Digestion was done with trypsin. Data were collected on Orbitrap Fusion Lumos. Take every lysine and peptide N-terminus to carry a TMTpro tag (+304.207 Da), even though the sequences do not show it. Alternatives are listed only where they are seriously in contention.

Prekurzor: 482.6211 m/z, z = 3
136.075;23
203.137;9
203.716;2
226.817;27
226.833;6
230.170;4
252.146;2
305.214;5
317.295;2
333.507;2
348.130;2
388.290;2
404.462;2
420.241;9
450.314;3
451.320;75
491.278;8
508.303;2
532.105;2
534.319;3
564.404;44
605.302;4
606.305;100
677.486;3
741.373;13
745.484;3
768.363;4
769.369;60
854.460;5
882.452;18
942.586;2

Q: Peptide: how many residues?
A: Number of residues: 7.

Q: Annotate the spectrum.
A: [(606.305, "b3"), (451.320, "y1"), (769.369, "b4"), (564.404, "y2"), (136.075, "imm(Y)"), (882.452, "b5"), (741.373, "a4"), (420.241, "b1"), (491.278, "b2"), (854.460, "a5"), (305.214, "whole tag"), (677.486, "y3")]

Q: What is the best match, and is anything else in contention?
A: DADYLIK - 0.98